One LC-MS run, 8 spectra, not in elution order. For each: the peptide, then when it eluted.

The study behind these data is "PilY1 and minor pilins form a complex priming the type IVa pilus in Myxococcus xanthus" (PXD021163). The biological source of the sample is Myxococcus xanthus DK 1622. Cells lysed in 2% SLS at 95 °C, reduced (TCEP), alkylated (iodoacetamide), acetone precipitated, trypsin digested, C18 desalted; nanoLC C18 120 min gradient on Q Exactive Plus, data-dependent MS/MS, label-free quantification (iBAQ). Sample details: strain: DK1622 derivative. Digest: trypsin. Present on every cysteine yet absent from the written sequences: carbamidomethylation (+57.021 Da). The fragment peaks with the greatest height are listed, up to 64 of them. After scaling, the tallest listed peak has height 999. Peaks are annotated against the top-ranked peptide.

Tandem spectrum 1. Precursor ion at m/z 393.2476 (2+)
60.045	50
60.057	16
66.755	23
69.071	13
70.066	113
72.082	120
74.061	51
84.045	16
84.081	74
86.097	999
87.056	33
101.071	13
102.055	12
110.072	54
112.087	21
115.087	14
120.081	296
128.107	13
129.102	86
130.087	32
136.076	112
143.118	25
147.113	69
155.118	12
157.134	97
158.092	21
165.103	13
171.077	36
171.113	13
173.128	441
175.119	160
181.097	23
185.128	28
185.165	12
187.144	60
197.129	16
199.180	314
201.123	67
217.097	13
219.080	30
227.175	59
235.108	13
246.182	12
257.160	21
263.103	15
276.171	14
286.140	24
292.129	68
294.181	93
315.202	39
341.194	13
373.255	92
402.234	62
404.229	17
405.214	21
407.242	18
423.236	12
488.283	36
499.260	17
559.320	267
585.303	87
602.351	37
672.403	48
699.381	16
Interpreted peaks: 175.119 = y1 | 373.255 = y3 | 488.283 = y4 | 559.320 = y5 | 672.403 = y6 | 227.175 = b2 | 158.092 = y1-NH3 | 257.160 = y2-NH3 | 199.180 = a2 | 157.134 = internal-IA-CO | 185.128 = internal-IA | 286.140 = internal-ADV | 72.082 = imm. V | 86.097 = imm. L/I | 112.087 = imm. R-NH3
Putative IDs: {"LIADVVR": "99%"}
tR = 35.2 min

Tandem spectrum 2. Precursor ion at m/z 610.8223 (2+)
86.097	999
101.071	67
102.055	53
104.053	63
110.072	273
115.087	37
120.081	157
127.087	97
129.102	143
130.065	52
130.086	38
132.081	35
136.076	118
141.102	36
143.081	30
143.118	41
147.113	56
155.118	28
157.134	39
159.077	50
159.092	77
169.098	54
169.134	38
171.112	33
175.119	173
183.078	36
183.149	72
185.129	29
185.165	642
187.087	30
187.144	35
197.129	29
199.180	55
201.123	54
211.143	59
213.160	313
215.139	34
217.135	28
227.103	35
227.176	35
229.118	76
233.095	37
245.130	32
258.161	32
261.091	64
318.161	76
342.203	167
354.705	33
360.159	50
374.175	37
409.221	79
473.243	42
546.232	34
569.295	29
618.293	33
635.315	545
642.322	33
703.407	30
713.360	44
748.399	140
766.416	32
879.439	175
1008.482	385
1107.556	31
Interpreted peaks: 175.119 = y1 | 409.221 = y3 | 635.315 = y5 | 318.161 = y5²⁺ | 748.399 = y6 | 879.439 = y7 | 1008.482 = y8 | 1107.556 = y9 | 213.160 = b2 | 342.203 = b3 | 473.243 = b4 | 618.293 = y5-NH3 | 185.165 = a2 | 183.149 = internal-LP-CO | 201.123 = internal-VE-CO | 211.143 = internal-LP | 217.135 = internal-ML-CO | 227.103 = internal-PE | 229.118 = internal-VE | 233.095 = internal-EM-CO | 245.130 = internal-ML | 261.091 = internal-EM | 360.159 = internal-VEM | 374.175 = internal-EML | 86.097 = imm. L/I | 102.055 = imm. E | 104.053 = imm. M | 136.076 = imm. Y
Putative IDs: {"LVEMLPEAYR": "99%"}
tR = 58.9 min

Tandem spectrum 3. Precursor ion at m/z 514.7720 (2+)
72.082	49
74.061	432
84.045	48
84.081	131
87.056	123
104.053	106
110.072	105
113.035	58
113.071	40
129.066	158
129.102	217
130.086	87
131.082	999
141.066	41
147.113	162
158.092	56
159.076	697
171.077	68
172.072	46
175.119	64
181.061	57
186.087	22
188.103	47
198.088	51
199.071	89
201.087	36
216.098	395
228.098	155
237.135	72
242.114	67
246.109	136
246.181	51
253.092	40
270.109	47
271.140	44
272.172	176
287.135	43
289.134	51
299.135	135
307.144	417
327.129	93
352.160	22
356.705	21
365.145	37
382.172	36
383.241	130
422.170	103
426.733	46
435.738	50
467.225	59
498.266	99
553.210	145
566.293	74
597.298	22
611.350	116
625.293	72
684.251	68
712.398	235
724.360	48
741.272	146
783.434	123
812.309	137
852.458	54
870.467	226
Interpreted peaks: 147.113 = y1 | 246.181 = y2 | 383.241 = y3 | 498.266 = y4 | 611.350 = y5 | 712.398 = y6 | 356.705 = y6²⁺ | 783.434 = y7 | 870.467 = y8 | 435.738 = y8²⁺ | 159.076 = b2 | 246.109 = b3 | 129.102 = y1-H2O | 130.086 = y1-NH3 | 852.458 = y8-H2O | 426.733 = y8-H2O²⁺ | 141.066 = b2-H2O | 228.098 = b3-H2O | 299.135 = b4-H2O | 131.082 = a2 | 237.135 = internal-HV | 253.092 = internal-DH | 352.160 = internal-DHV | 467.225 = internal-TLDH | 72.082 = imm. V | 74.061 = imm. T | 84.081 = imm. K-NH3 | 110.072 = imm. H
Putative IDs: {"SASATLDHVK": "99%"}
Probably mixed in: TNAGMMDCK [z=2] - 216.098 = b2 | 287.135 = b3 | 307.144 = y2 | 422.170 = y3 | 553.210 = y4 | 684.251 = y5 | 741.272 = y6 | 812.309 = y7
tR = 12.4 min

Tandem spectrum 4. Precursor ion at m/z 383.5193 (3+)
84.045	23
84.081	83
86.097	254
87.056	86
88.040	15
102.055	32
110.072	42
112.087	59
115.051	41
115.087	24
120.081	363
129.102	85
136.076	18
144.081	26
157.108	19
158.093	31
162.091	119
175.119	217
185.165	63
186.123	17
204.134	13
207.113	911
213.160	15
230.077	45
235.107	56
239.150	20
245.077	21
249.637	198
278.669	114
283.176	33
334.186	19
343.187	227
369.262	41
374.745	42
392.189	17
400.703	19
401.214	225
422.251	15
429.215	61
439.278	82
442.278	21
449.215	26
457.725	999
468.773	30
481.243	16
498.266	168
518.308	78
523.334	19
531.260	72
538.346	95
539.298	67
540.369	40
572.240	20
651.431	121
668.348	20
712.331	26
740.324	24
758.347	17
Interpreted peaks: 175.119 = y1 | 278.669 = y5²⁺ | 343.187 = y6²⁺ | 400.703 = y7²⁺ | 429.215 = y8²⁺ | 457.725 = y9²⁺ | 531.260 = y10²⁺ | 235.107 = b2 | 157.108 = y1-H2O | 158.093 = y1-NH3 | 668.348 = y6-NH3 | 334.186 = y6-H2O²⁺ | 392.189 = y7-NH3²⁺ | 449.215 = y9-NH3²⁺ | 207.113 = a2 | 87.056 = internal-GG-CO | 115.051 = internal-GG | 230.077 = internal-GGD | 245.077 = internal-DE | 84.045 = imm. E-H2O | 88.040 = imm. D | 102.055 = imm. E | 112.087 = imm. R-NH3 | 120.081 = imm. F
Putative IDs: {"SFGGDEGRPAR": "99%"}
Probably mixed in: LVRPGKPPER [z=3] - 213.160 = b2 | 369.262 = b3 | 401.214 = y3 | 498.266 = y4 | 523.334 = b5 | 651.431 = b6
tR = 9.7 min

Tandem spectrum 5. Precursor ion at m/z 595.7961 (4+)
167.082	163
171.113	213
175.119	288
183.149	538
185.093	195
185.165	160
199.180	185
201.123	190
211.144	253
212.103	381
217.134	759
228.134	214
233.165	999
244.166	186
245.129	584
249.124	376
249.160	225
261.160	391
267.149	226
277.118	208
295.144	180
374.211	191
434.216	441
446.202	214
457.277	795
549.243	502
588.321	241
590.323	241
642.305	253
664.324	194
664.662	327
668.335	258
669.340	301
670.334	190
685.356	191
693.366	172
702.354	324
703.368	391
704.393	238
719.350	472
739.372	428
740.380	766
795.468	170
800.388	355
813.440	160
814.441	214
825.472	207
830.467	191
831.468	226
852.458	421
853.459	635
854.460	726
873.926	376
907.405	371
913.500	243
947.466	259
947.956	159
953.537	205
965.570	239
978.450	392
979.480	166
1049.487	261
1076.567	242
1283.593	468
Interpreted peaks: 175.119 = y1 | 434.216 = y3 | 549.243 = y4 | 719.350 = y6 | 907.405 = y8 | 978.450 = y9 | 1049.487 = y10 | 1283.593 = y12 | 642.305 = y12²⁺ | 800.388 = y15²⁺ | 873.926 = y16²⁺ | 947.466 = y17²⁺ | 664.324 = y18³⁺ | 261.160 = b2 | 233.165 = a2 | 664.662 = y18³⁺ M+1
Putative IDs: {"IFEPFFSTKPHAAGMGLDVCR": "99%"}
tR = 73.2 min

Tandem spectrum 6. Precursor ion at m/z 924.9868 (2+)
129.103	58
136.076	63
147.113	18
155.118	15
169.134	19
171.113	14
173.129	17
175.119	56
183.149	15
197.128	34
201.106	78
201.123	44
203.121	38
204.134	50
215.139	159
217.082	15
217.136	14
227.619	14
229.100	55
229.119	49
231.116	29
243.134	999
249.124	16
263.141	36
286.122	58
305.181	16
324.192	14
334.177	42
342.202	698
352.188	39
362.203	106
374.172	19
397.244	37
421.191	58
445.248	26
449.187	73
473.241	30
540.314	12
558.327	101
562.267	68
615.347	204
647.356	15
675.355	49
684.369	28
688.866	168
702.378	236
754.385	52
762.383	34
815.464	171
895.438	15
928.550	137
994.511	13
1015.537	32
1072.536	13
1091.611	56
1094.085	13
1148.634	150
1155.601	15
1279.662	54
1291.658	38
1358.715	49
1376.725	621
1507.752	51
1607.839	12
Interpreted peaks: 147.113 = y1 | 204.134 = y2 | 305.181 = y3 | 362.203 = y4 | 558.327 = y6 | 615.347 = y7 | 702.378 = y8 | 815.464 = y9 | 928.550 = y10 | 1091.611 = y11 | 1148.634 = y12 | 1279.662 = y13 | 1376.725 = y14 | 688.866 = y14²⁺ | 1507.752 = y15 | 754.385 = y15²⁺ | 243.134 = b2 | 342.202 = b3 | 473.241 = b4 | 1291.658 = b12 | 129.103 = y1-H2O | 540.314 = y6-H2O | 684.369 = y8-H2O | 1358.715 = y14-H2O | 324.192 = b3-H2O | 215.139 = a2 | 445.248 = a4 | 169.134 = internal-PV-CO | 173.129 = internal-LS-CO | 197.128 = internal-PV | 201.106 = internal-MP-CO | 201.123 = internal-LS | 203.121 = internal-VM-CO | 229.100 = internal-MP | 229.119 = internal-EV | 231.116 = internal-VM | 286.122 = internal-PMG | 334.177 = internal-GYL | 449.187 = internal-PMGY | 562.267 = internal-PMGYL | 675.355 = internal-PMGYLL | 136.076 = imm. Y
Putative IDs: {"LEVMPMGYLLSGPVGTGK": "99%"}
tR = 98.2 min

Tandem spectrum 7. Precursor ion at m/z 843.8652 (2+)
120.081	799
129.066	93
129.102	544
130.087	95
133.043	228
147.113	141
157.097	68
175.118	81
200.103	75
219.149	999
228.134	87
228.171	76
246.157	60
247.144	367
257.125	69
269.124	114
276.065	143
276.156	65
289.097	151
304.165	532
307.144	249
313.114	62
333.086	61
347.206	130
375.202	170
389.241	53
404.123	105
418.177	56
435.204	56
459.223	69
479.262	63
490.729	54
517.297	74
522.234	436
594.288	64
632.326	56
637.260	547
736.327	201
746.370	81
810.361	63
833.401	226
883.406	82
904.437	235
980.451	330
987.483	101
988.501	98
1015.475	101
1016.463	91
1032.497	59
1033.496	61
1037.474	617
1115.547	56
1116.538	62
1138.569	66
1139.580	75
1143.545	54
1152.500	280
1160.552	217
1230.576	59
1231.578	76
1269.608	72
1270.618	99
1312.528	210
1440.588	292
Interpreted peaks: 147.113 = y1 | 307.144 = y2 | 435.204 = y3 | 522.234 = y4 | 637.260 = y5 | 736.327 = y6 | 883.406 = y7 | 980.451 = y8 | 490.729 = y8²⁺ | 1037.474 = y9 | 1152.500 = y10 | 1312.528 = y11 | 1440.588 = y13 | 247.144 = b2 | 304.165 = b3 | 375.202 = b4 | 129.102 = y1-H2O | 130.087 = y1-NH3 | 418.177 = y3-NH3 | 219.149 = a2 | 347.206 = a4 | 129.066 = internal-GA | 157.097 = internal-VG | 228.134 = internal-VGA | 276.065 = internal-CD | 289.097 = internal-QC | 333.086 = internal-CDG | 404.123 = internal-GACD | 459.223 = internal-PFVD | 120.081 = imm. F | 133.043 = imm. C(cam)
Putative IDs: {"FVGACDGPFVDSQCK": "99%"}
Probably mixed in: VKPGNPLDTDTMVGAQASNDQLEK [z=3] - 228.171 = b2 | 276.156 = y2 | 389.241 = y3 | 517.297 = y4 | 632.326 = y5 | 746.370 = y6 | 833.401 = y7 | 904.437 = y8 | 1032.497 = y9 | 1138.569 = b11 | 1160.552 = y11 | 1269.608 = b12
tR = 46.8 min

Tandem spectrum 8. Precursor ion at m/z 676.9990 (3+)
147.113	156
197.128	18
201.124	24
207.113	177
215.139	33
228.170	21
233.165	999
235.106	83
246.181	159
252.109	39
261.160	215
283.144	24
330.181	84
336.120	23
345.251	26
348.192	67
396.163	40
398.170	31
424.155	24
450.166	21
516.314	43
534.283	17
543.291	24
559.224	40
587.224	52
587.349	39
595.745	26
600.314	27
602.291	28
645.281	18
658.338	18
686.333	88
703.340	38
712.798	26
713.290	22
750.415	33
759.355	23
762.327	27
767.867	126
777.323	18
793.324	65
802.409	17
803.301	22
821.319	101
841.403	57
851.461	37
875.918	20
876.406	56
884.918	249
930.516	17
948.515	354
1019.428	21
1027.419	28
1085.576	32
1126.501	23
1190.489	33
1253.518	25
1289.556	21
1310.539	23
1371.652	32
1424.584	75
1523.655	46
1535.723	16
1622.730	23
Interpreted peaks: 147.113 = y1 | 246.181 = y2 | 345.251 = y3 | 516.314 = y5 | 587.349 = y6 | 750.415 = y7 | 851.461 = y8 | 948.515 = y9 | 1085.576 = y10 | 543.291 = y10²⁺ | 600.314 = y11²⁺ | 686.333 = y13²⁺ | 767.867 = y14²⁺ | 841.403 = y15²⁺ | 884.918 = y16²⁺ | 261.160 = b2 | 348.192 = b3 | 228.170 = y2-H2O | 534.283 = y10-H2O²⁺ | 759.355 = y14-NH3²⁺ | 875.918 = y16-H2O²⁺ | 876.406 = y16-NH3²⁺ | 330.181 = b3-H2O | 233.165 = a2 | 201.124 = internal-IS | 207.113 = internal-SF-CO | 235.106 = internal-SF | 252.109 = internal-NH | 336.120 = internal-YGD | 398.170 = internal-SFY | 424.155 = internal-GDNH
Putative IDs: {"FISFYGDNHPTYAGNVVK": "99%"}
tR = 58.7 min